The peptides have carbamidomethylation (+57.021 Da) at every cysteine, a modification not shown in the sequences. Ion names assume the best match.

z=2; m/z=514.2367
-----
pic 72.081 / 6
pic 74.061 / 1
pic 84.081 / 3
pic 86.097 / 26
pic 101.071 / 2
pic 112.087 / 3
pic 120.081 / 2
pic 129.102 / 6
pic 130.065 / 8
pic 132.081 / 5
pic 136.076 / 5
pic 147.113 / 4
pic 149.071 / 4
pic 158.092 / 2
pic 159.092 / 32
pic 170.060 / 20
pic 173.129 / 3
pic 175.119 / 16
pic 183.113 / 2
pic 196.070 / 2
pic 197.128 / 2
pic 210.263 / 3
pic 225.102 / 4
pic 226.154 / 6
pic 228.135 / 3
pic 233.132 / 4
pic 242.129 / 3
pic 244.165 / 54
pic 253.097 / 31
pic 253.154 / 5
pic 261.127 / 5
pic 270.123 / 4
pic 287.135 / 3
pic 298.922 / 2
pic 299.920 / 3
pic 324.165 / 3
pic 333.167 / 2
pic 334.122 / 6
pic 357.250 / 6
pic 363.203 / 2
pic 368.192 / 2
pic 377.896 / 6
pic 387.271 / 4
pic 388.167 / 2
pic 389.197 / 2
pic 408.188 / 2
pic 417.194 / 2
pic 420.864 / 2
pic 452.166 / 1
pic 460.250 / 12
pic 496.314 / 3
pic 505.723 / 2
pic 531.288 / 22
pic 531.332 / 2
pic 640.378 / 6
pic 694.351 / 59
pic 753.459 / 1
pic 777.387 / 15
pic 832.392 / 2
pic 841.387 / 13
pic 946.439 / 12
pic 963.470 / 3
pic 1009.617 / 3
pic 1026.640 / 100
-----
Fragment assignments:
175.12  y1 +R
460.25  y4 +GVE
531.29  y5 +A
694.35  y6 +Y
841.39  y7 +M[+15.9949]
334.12  b2 +WM[+15.9949]
158.09  y1-NH3
287.14  y2-NH3
777.39  y7-CH4SO
270.12  b2-CH4SO
505.72  p-NH3^2+
228.14  int AGV
72.08  imm V
112.09  imm R-NH3
136.08  imm Y
159.09  imm W
Match: WM[+15.9949]YAGVER (confident, 99%)
Modified residues: oxidation on M2 | Molecular formula: C46H66N12O13S | Error: -0.4 ppm | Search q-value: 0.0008 | From protein: Putative cytochrome b/b6 (petB, A0A060HMP2) | Location: 17-24 | Organism: Nitrososphaera viennensis | Measured neutral mass: 1026.459 Da | Order not fixed by the main ion series: G5-E7

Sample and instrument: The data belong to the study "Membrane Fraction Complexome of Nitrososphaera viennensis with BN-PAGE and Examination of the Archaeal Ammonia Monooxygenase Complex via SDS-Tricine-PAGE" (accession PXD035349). Taxonomy: Nitrososphaera viennensis EN76. Sample conditions: strain: EN76; material: membrane fraction; medium: freshwater medium with ammonium chloride and pyruvate; setting: continuous bioreactor culture; extract: n-dodecyl-beta-D-maltoside solubilised membrane proteins, gel bands. The digest was prepared with trypsin. Measurements were performed with Q Exactive HF as the instrument. Multiply charged fragments may be listed at their singly charged m/z, since the data were charge-deconvoluted.